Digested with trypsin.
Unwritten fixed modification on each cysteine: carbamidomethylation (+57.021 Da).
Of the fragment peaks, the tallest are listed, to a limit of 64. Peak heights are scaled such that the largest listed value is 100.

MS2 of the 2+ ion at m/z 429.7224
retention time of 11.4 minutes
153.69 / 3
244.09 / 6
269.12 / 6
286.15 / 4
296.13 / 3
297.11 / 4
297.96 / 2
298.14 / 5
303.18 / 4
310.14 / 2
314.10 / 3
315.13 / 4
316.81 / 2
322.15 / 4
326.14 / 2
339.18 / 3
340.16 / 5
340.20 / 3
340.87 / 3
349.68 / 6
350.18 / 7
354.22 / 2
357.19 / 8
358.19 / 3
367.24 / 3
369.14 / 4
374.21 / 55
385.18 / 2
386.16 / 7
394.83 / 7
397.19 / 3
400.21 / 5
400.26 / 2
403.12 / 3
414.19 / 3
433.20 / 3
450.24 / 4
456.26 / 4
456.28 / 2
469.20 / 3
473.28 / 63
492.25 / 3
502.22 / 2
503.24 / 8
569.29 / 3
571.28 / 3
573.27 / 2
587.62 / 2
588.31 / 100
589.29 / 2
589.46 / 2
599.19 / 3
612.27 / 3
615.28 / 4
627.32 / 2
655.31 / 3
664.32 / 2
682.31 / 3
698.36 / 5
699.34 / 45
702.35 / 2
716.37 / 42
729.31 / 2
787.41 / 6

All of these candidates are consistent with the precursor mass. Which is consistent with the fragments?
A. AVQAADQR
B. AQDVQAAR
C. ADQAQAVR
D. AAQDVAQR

Candidate D. How many b and y ions match? 2 for A, 3 for B, 4 for C and 7 for D.

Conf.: confident
Peak assignments: {"int(QD)": 244.09, "y2-NH3": 286.15, "y2": 303.18, "int(AQD)": 315.13, "y6-H2O(2+)": 349.68, "y3-NH3": 357.19, "b4-NH3": 369.14, "y3": 374.21, "b4": 386.16, "int(AQDV)": 414.19, "y4-NH3": 456.26, "y4": 473.28, "y5-NH3": 571.28, "y5": 588.31, "y6-H2O": 698.36, "y6-NH3": 699.34, "y6": 716.37, "y7": 787.41}